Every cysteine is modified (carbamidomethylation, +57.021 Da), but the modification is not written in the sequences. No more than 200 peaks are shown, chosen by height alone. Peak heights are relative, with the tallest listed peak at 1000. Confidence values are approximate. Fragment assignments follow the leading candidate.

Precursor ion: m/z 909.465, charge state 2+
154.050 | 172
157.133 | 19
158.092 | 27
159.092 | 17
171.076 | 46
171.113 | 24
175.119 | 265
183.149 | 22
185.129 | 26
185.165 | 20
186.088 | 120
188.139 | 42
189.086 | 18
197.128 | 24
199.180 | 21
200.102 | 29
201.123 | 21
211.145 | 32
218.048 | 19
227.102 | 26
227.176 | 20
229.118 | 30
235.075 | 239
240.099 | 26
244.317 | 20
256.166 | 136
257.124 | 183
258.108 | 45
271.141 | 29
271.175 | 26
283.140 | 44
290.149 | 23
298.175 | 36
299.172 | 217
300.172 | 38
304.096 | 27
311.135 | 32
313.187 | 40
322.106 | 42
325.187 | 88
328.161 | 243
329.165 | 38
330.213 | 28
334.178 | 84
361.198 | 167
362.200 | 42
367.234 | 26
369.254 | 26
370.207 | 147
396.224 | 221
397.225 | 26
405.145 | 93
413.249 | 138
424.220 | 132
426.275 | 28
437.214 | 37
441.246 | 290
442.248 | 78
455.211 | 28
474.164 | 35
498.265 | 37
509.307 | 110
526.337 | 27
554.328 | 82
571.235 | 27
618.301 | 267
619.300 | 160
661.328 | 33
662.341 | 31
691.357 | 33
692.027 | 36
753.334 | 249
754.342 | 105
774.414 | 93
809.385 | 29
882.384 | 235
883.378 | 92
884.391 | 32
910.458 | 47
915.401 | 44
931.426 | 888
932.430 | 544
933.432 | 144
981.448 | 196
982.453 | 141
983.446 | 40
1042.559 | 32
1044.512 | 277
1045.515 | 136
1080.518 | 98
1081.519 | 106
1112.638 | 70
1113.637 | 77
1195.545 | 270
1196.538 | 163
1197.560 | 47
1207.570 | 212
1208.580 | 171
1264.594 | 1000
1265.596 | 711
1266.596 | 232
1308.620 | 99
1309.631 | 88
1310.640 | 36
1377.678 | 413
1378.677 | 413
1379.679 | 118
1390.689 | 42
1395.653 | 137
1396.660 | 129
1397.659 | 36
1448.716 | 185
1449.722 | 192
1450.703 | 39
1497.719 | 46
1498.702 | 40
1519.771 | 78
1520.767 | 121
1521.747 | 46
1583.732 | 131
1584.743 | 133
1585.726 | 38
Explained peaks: y1 = 175.12; y2 = 361.20; y4 = 618.30; y7 = 931.43; y8 = 1044.51; y9 = 1207.57; y10 = 1264.59; y11 = 1377.68; y12 = 1448.72; b2 = 171.11; b3 = 299.17; b4 = 370.21; b5 = 441.25; b6 = 554.33; b8 = 774.41; y1-NH3 = 158.09; b5-NH3 = 424.22; a3 = 271.18; a5 = 413.25; a6 = 526.34; int AI-CO = 157.13; int IP-CO = 183.15; int AI = 185.13; int GQ = 186.09; int QA = 200.10; int IP = 211.15; int QE-H2O = 240.10; int AAI = 256.17; int GQA = 257.12; int QE = 258.11; int QAA = 271.14; int AAIG = 313.19; int GQAA = 328.16; int IGY = 334.18; int PTDQE = 571.24; imm. W = 159.09; b3 iso1 = 300.17; int GQAA iso1 = 329.17; y2 iso1 = 362.20; b5 iso1 = 442.25; y4 iso1 = 619.30; y7 iso1 = 932.43; y7 iso2 = 933.43; y8 iso1 = 1045.52; y9 iso1 = 1208.58; y10 iso1 = 1265.60; y10 iso2 = 1266.60; y11 iso1 = 1378.68; y11 iso2 = 1379.68; y12 iso1 = 1449.72
Suggested sequence: IGQAAIGYIPTDQEWR
Match confidence: 99%
Modified residues: none; Molecular formula: C82H124N22O25; Calculated monoisotopic mass: 1816.9108 Da; Explained intensity: 64%; Backbone bonds with an ion: 11 of 15; Precursor neutral mass: 1816.915 Da; Stretches of unproven order: I1-G2, P10-D12, Q13-E14

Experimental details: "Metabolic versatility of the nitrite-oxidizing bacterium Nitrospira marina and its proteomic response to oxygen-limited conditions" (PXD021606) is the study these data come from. Derived from Nitrospira marina Nb-295. Conditions of this sample: strain: Nb-295; material: cells. Protease for the digest: trypsin. The spectra were recorded on Q Exactive.